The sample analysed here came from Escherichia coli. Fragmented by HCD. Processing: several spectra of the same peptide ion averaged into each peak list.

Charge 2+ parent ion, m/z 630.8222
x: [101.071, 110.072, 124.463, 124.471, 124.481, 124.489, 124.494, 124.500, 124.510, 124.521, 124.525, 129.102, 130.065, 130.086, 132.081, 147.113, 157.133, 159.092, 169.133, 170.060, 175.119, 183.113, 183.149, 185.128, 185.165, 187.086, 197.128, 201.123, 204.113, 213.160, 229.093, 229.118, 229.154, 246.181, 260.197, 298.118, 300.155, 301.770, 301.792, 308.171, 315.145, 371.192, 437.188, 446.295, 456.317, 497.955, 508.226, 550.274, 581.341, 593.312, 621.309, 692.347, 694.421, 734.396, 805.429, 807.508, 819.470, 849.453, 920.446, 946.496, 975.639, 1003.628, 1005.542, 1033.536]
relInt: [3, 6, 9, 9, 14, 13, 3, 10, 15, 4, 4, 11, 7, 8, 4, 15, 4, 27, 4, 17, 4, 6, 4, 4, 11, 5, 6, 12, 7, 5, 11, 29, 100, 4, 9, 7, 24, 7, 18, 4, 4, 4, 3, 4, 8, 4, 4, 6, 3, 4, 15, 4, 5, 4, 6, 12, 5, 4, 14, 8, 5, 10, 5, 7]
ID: WQGQEWSIVK
Conf.: highly likely, 90%
Modifications: none; Formula: C59H85N15O16; Theoretical neutral mass: 1259.6299 Da; Matched intensity: 31%; Bonds covered: 4 of 9; Protein: Inner membrane protein YgfX (ygfX, Q46824); Organism: Escherichia coli
Fragment assignments: 101.071 imm. Q, 129.102 y1-H2O+, 130.086 y1-NH3+, 147.113 y1+, 159.092 imm. W, 229.154 y2-NH3+, 246.181 y2+, 298.118 b2-NH3+, 315.145 b2+, 446.295 y4+, 946.496 y8+